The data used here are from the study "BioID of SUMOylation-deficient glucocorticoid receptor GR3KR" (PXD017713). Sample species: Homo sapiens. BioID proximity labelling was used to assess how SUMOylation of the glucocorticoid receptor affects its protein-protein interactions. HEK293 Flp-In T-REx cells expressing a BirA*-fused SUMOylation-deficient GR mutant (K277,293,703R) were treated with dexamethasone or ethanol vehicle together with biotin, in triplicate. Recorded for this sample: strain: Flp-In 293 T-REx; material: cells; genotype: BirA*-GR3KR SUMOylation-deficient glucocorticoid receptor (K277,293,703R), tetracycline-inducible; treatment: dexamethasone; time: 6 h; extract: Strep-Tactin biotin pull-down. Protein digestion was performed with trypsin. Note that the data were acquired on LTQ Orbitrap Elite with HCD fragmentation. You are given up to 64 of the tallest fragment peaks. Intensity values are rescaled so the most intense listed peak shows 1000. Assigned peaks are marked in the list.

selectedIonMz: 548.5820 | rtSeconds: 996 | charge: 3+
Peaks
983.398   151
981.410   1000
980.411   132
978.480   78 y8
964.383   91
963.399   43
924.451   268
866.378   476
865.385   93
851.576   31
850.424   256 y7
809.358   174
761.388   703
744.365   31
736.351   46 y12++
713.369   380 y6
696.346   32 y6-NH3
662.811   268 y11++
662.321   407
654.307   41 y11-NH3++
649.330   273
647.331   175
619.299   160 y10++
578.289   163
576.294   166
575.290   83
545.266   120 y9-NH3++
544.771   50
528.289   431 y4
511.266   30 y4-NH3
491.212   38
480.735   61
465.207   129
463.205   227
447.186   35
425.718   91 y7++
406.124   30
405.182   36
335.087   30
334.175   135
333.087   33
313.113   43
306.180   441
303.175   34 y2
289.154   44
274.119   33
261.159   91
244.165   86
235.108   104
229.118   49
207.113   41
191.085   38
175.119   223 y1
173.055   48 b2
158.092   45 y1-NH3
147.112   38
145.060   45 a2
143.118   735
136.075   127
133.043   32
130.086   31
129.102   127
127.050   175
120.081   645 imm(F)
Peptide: GDFSMQQHGQPQQR
Match probability: 0.99
Chemical formula: C67H102N24O23S
Theoretical neutral mass: 1642.7270 Da
Cleavages seen: 9 of 13
Source protein: Chromodomain-helicase-DNA-binding protein 7 (CHD7, Q9P2D1)
Protein's organism: Homo sapiens